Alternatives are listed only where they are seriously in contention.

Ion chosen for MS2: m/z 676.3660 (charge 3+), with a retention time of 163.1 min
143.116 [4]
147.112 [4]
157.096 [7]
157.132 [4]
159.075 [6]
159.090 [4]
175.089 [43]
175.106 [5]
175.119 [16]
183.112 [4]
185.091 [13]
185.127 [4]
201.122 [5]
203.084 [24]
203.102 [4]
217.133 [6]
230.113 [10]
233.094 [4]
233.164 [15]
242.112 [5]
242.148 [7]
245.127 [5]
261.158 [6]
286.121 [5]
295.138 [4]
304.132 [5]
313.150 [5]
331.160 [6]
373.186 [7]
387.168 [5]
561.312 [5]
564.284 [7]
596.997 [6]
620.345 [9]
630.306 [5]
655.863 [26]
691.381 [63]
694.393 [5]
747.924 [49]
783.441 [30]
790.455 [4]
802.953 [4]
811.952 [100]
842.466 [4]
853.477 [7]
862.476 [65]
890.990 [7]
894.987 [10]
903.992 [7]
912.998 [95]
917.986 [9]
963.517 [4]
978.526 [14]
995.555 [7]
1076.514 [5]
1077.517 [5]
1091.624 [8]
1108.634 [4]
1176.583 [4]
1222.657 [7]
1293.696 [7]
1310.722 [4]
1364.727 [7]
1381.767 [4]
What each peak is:
m/z 175.119: y1
m/z 694.393: y5
m/z 995.555: y8
m/z 1108.634: y9
m/z 620.345: y10^2+
m/z 1310.722: y11
m/z 655.863: y11^2+
m/z 1381.767: y12
m/z 691.381: y12^2+
m/z 747.924: y13^2+
m/z 783.441: y14^2+
m/z 811.952: y15^2+
m/z 862.476: y16^2+
m/z 912.998: y17^2+
m/z 978.526: y18^2+
m/z 203.084: b2
m/z 304.132: b3
m/z 564.284: y4-NH3
m/z 790.455: y6-NH3
m/z 1091.624: y9-NH3
m/z 1222.657: y10-NH3
m/z 1293.696: y11-NH3
m/z 1364.727: y12-NH3
m/z 802.953: y15-H2O^2+
m/z 853.477: y16-H2O^2+
m/z 903.992: y17-H2O^2+
m/z 286.121: b3-H2O
m/z 387.168: b4-H2O
m/z 917.986: b18-H2O^2+
m/z 175.089: a2
m/z 157.132: internal AI-CO
m/z 159.075: internal TG
m/z 175.106: internal TT-CO
m/z 183.112: internal LS-H2O
m/z 185.091: internal TT-H2O
m/z 185.127: internal AI
m/z 201.122: internal LS
m/z 203.102: internal TT
m/z 230.113: internal TGA
m/z 233.094: internal MT
m/z 242.148: internal GAI
m/z 331.160: internal TTGA
Sequence: AMTTGAIAAMLSTILYSRR
Conf.: 99%
Modified residues: none; Elemental formula: C87H151N25O26S2; Monoisotopic mass: 2026.0704 Da; Matched intensity: 85%; Bond coverage: 13 of 18; Protein's organism: Mus musculus; Measured neutral mass: 2026.076 Da

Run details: The sample is from Mus musculus. Recorded for this sample: genotype: wild type. The peptides come from proteins digested with trypsin. Acquisition details: instrument Q Exactive Plus, fragmentation HCD.